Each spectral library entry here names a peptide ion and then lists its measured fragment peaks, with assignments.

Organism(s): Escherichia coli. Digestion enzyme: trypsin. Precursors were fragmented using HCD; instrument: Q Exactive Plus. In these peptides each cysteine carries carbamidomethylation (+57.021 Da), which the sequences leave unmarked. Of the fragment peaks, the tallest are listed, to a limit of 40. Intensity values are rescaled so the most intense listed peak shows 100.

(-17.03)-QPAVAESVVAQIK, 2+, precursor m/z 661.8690
x=113.071 I=14
x=120.081 I=71
x=129.102 I=23 label=y1-H2O
x=136.076 I=16
x=143.118 I=63
x=147.113 I=12 label=y1
x=161.075 I=10
x=171.113 I=10
x=175.119 I=21
x=183.149 I=100
x=211.144 I=31
x=215.139 I=20
x=216.098 I=15
x=243.134 I=15
x=252.134 I=15 label=a3
x=260.197 I=11 label=y2
x=270.109 I=11
x=351.203 I=74 label=a4
x=379.198 I=62 label=b4
x=385.135 I=11
x=450.234 I=21 label=b5
x=459.293 I=22 label=y4
x=484.324 I=34
x=485.255 I=43
x=552.312 I=14
x=558.363 I=20 label=y5
x=579.278 I=9 label=b6
x=585.372 I=19
x=657.427 I=11 label=y6
x=700.396 I=10
x=744.463 I=34 label=y7
x=780.427 I=10
x=872.446 I=27
x=873.504 I=47 label=y8
x=874.494 I=10
x=895.456 I=14
x=944.541 I=64 label=y9
x=969.499 I=33
x=1010.476 I=11
x=1111.527 I=55
Confidence: 99%

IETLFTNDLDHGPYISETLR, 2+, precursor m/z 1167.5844
x=175.119 I=27 label=y1
x=215.139 I=7 label=a2
x=243.134 I=16 label=b2
x=272.172 I=100
x=326.174 I=13 label=b3-H2O
x=344.181 I=35 label=b3
x=389.252 I=15 label=y3
x=439.258 I=14 label=b4-H2O
x=457.270 I=8 label=b4
x=545.167 I=7
x=605.326 I=51 label=y5
x=718.416 I=7 label=y6
x=750.266 I=7
x=811.341 I=18
x=865.923 I=16 label=y15++
x=939.450 I=8 label=y16++
x=939.957 I=15 label=y16++ isotope
x=968.436 I=7
x=978.522 I=37 label=y8
x=1035.546 I=91 label=y9
x=1046.522 I=14 label=y18++
x=1047.021 I=20 label=y18++ isotope
x=1145.565 I=8
x=1150.068 I=8
x=1158.576 I=26 label=precursor-H2O++
x=1162.559 I=8 label=b10
x=1172.611 I=67 label=y10
x=1287.628 I=29 label=y11
x=1299.617 I=26 label=b11
x=1356.641 I=9 label=b12
x=1397.586 I=8
x=1398.622 I=7
x=1400.713 I=33 label=y12
x=1515.735 I=9 label=y13
x=1584.668 I=8
x=1585.686 I=19
x=1629.781 I=18 label=y14
x=1729.830 I=7 label=b15
x=1730.839 I=46 label=y15
x=1877.897 I=18 label=y16
Confidence: 99%

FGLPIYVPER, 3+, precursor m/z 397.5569
x=84.044 I=2 label=Imm-E-H2O
x=84.081 I=2
x=86.097 I=40 label=Imm-L/I
x=96.819 I=18
x=110.072 I=2
x=115.086 I=2
x=119.049 I=3
x=120.081 I=13 label=Imm-F
x=129.102 I=3
x=136.076 I=70 label=Imm-Y
x=175.119 I=37 label=y1
x=183.149 I=21 label=internal LP-CO
x=201.111 I=16 label=y3++
x=211.143 I=12 label=internal LP
x=228.170 I=7
x=235.144 I=7 label=internal YV-CO
x=250.643 I=3 label=y4++
x=263.138 I=3 label=internal YV
x=273.159 I=4
x=281.276 I=2
x=302.149 I=3
x=304.161 I=8 label=y2
x=318.181 I=6 label=b3
x=368.158 I=3
x=374.205 I=2 label=internal PIY
x=383.201 I=4 label=y3-H2O
x=384.188 I=8 label=y3-NH3
x=386.245 I=4
x=387.238 I=7 label=a4
x=401.214 I=100 label=y3
x=415.234 I=13 label=b4
x=481.244 I=2
x=500.268 I=15
x=528.318 I=8 label=b5
x=550.296 I=5
x=577.596 I=2
x=578.295 I=3
x=663.367 I=14
x=691.378 I=4 label=b6
x=1000.517 I=2
Confidence: 99%

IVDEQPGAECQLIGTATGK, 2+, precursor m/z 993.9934
x=155.857 I=4
x=185.165 I=11 label=a2
x=204.135 I=7 label=y2
x=213.160 I=7 label=b2
x=215.103 I=2 label=internal VD
x=217.081 I=3 label=internal DE-CO
x=245.076 I=18 label=internal DE
x=258.108 I=2 label=internal EQ
x=262.103 I=2
x=296.346 I=2
x=305.181 I=3 label=y3
x=328.185 I=12 label=b3
x=355.124 I=3 label=internal DEQ-H2O
x=355.162 I=2 label=internal EQP
x=373.135 I=17 label=internal DEQ
x=376.219 I=7 label=y4
x=429.234 I=2 label=a4
x=457.230 I=11 label=b4
x=472.202 I=10 label=internal VDEQ
x=474.258 I=9
x=486.218 I=8
x=534.289 I=24 label=y6
x=585.287 I=15 label=b5
x=647.371 I=8 label=y7
x=701.853 I=25 label=y14++
x=756.879 I=2 label=y15-H2O++
x=760.463 I=2 label=y8
x=869.410 I=6
x=929.557 I=2
x=1048.547 I=8 label=y10
x=1081.510 I=2
x=1177.590 I=9 label=y11
x=1199.561 I=2
x=1248.624 I=3 label=y12
x=1305.634 I=6 label=y13
x=1384.677 I=5 label=y14-H2O
x=1385.663 I=2 label=y14-NH3
x=1402.428 I=2
x=1402.696 I=100 label=y14
x=1513.738 I=6 label=y15-NH3
Confidence: 99%